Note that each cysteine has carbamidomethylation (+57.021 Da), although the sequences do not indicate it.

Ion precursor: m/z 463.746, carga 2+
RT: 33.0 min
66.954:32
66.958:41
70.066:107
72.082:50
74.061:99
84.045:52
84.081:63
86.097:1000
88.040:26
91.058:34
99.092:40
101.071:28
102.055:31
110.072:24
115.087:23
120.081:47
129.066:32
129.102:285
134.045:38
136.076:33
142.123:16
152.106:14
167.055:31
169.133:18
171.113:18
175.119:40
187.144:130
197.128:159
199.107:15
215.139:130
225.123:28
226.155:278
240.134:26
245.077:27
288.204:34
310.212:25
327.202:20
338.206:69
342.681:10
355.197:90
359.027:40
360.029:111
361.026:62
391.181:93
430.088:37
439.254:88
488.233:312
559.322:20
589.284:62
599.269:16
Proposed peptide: (-17.03)-QILTPKED
Est. probability: 99%
PTMs: cyclisation to pyroglutamate on the N-terminus
Molecular formula: C41H67N9O15
Calculated mass: 925.4757 Da
Explained intensity: 73%
Backbone bonds with an ion: 5 of 7
Stretches of unproven order: Q1-I2, K6-E7
Assigned peaks: 134.045 (y1), 391.181 (y3), 488.233 (y4), 589.284 (y5), 225.123 (b2), 338.206 (b3), 439.254 (b4), 245.077 (y2-H2O), 342.681 (y6-H2O++), 84.045 (a1), 197.128 (a2), 310.212 (a3), 171.113 (internal-TP-CO), 187.144 (internal-LT-CO), 199.107 (internal-TP), 215.139 (internal-LT), 226.155 (internal-PK), 327.202 (internal-TPK), 355.197 (internal-PKE), 70.066 (immonium P), 74.061 (immonium T), 84.081 (immonium K-NH3), 86.097 (immonium L/I), 88.040 (immonium D), 101.071 (immonium Q), 102.055 (immonium E)

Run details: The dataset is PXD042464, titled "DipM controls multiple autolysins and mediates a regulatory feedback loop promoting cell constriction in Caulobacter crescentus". The analysed material came from Caulobacter vibrioides. Sample conditions: strain: NA1000 derivative; material: cells; extract: anti-FLAG co-immunoprecipitation after formaldehyde crosslinking. Digestion was done with trypsin. Spectra were recorded on Q Exactive Plus using HCD fragmentation.